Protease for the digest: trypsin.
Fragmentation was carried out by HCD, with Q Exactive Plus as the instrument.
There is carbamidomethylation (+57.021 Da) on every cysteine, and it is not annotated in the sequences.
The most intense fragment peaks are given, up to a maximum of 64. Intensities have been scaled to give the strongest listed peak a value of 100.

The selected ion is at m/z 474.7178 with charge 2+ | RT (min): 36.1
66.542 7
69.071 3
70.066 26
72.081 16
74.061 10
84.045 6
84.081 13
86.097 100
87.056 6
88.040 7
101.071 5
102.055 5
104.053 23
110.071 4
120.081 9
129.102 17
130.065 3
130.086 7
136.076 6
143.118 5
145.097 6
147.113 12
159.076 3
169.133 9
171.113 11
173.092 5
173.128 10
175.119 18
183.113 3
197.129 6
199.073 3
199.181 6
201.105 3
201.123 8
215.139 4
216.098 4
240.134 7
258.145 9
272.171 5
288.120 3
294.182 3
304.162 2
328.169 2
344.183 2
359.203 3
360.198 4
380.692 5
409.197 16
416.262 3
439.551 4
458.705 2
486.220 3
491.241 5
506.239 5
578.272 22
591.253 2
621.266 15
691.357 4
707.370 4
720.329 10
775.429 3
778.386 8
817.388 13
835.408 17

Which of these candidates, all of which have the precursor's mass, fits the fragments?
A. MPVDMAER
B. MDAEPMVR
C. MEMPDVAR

Which one? A, MPVDMAER. The number of matched b and y ions is 8 for A, 3 for B and 3 for C.

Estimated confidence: 0.99
Fragment ions: 175.119 [y1], 304.162 [y2], 506.239 [y4], 621.266 [y5], 720.329 [y6], 817.388 [y7], 409.197 [y7^2+], 328.169 [b3], 201.105 [a2], 70.066 [immonium P], 72.081 [immonium V], 84.045 [immonium E-18], 88.040 [immonium D], 102.055 [immonium E], 104.053 [immonium M]
Probably co-isolated: IGSLSMANR (2+, m/z 474.75): 171.113 [b2], 258.145 [b3], 360.198 [y3], 491.241 [y4], 578.272 [y5], 691.357 [y6], 778.386 [y7], 835.408 [y8]